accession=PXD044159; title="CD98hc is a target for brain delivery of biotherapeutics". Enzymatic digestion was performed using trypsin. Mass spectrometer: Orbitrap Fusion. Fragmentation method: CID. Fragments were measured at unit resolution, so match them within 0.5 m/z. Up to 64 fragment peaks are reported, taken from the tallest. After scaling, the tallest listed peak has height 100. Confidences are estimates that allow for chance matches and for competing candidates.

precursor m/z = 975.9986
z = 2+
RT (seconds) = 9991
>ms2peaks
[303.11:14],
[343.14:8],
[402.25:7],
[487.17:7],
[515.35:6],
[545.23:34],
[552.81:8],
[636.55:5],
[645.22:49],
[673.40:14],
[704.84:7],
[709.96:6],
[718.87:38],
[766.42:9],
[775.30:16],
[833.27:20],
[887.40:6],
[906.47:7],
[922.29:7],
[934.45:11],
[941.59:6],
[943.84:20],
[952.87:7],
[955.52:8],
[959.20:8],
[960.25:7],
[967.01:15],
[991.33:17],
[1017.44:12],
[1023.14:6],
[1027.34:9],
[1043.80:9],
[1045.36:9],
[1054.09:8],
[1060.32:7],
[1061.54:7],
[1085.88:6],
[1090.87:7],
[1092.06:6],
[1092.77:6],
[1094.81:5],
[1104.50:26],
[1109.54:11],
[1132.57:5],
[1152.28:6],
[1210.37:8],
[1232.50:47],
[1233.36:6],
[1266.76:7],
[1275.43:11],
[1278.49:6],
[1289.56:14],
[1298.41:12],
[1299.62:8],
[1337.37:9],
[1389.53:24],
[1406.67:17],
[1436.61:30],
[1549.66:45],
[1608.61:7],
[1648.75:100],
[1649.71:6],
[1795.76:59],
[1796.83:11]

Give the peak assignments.
b13 1648.75, b14 1795.76, a4 or y5-NH3 645.22, b9 1232.50, b12 1549.66, b3 545.23, b11 1436.61, b8 1104.50, y12-NH3 1389.53, b5 833.27, y12 1406.67, b7 991.33, p-H2O^2 967.01, b10 1289.56, y2 303.11, b4 673.40, y9 1017.44, b14 M+1 1796.83, b6 934.45, b1 343.14, a6 906.47, y14 1608.61, b13 M+1 1649.71, y4 515.35, b9 M+1 1233.36, y11 1278.49

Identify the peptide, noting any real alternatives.
[+229.1629]-LSDQC[+57.0215]TGLQGFLVFH [99%]

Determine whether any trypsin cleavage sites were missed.
None present.

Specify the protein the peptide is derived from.
Tubulin alpha-4A chain (TUBA4A, P68366), residues 125 to 139.

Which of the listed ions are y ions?
y2, y4, y9, y11, y12 and y14.

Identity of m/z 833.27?
m/z 833.27 is due to b5, that is, the first 5 residues (LSDQC), charge 1+.